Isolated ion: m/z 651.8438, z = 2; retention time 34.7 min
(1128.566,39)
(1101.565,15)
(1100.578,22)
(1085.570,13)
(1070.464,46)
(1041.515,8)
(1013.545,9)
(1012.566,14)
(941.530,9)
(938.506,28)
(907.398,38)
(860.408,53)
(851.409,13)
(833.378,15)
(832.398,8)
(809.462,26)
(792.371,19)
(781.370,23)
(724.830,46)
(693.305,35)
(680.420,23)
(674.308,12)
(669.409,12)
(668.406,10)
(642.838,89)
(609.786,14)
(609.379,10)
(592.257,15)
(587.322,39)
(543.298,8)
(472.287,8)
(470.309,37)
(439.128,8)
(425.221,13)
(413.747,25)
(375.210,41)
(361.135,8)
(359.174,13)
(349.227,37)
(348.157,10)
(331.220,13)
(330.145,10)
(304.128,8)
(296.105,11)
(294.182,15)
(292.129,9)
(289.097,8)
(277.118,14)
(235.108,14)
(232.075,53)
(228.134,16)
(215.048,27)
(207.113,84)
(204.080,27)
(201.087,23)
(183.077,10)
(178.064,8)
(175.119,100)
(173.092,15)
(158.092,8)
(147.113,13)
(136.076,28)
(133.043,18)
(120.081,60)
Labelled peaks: 175.119 [y(1)], 470.309 [y(4)], 349.227 [y(6)++], 413.747 [y(7)++], 587.322 [y(10)++], 201.087 [b(2)], 348.157 [b(3)], 833.378 [b(7)], 1128.566 [b(10)], 158.092 [y(1)-NH3], 609.379 [y(5)-NH3], 680.420 [y(6)-NH3], 809.462 [y(7)-NH3], 938.506 [y(8)-NH3], 1085.570 [y(9)-NH3], 183.077 [b(2)-H2O], 330.145 [b(3)-H2O], 173.092 [a(2)], 1100.578 [a(10)], 642.838 [precursor-H2O++], 277.118 [internal-FE], 120.081 [imm(F)]
Putative peptide: EAFEEARPVVR 0.99
Modified residues: none | Elemental formula: C57H91N17O18 | Calculated monoisotopic mass: 1301.6728 Da | Precursor error: +0.2 ppm | Intensity explained: 43% | Bonds covered: 7 of 10 | Protein match: Complement component c3-1 (C3, F8R8R0) | Species: Dicentrarchus labrax | Observed mass: 1301.673 Da | Specificity: one end was not made by the enzyme | Stretches of unproven order: A6-R7, P8-V10

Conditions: Source organism: Dicentrarchus labrax. The sample: material: blood serum. Protease: trypsin. Source instrument: Orbitrap Exploris 480.